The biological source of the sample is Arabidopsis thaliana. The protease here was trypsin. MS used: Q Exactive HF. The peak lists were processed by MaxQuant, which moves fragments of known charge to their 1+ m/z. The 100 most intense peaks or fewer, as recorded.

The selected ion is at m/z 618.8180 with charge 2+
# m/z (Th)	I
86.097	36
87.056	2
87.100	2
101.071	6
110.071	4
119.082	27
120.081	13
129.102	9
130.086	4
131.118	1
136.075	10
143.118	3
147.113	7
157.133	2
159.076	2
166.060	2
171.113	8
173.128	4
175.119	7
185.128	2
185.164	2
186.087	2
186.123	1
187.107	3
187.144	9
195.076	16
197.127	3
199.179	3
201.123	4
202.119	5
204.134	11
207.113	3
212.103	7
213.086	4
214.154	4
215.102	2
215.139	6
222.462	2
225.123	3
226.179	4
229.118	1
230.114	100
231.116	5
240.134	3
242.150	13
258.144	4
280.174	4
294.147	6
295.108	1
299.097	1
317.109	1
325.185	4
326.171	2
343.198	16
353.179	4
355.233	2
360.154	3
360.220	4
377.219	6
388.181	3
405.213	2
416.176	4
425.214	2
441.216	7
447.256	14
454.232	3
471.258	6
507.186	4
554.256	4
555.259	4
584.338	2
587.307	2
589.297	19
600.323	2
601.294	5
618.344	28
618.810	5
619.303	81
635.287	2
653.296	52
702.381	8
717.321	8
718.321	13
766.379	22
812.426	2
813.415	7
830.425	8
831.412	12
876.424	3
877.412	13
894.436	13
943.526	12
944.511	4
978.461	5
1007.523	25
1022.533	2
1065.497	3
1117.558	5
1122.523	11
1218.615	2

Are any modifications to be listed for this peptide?
Yes, record oxidation on M9.

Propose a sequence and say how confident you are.
TQIQLPDFM[Oxidation]K, probability 0.99

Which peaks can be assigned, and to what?
mz,ion
147.11,y1+
294.15,y2+
441.22,y3+
653.30,y5+
766.38,y6+
894.44,y7+
1007.52,y8+
230.11,b2+
343.20,b3+
471.26,b4+
584.34,b5+
129.10,y1-H2O+
130.09,y1-NH3+
377.22,y3-CH4SO+
589.30,y5-CH4SO+
635.29,y5-H2O+
702.38,y6-CH4SO+
876.42,y7-H2O+
877.41,y7-NH3+
943.53,y8-CH4SO+
212.10,b2-H2O+
213.09,b2-NH3+
325.19,b3-H2O+
326.17,b3-NH3+
454.23,b4-NH3+
202.12,a2+
214.15,internal-QI-CO
242.15,internal-QI
355.23,internal-IQL
360.15,internal-PDF
86.10,imm L/I
101.07,imm Q
120.08,imm F
87.10,imm L/I iso1
231.12,b2+ iso1

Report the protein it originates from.
Splicing factor-like protein 1 (SF1, Q9LU44), residues 137 to 146; number of other genes with the same peptide: 2.

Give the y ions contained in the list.
y1, y2, y3, y5, y6, y7 and y8.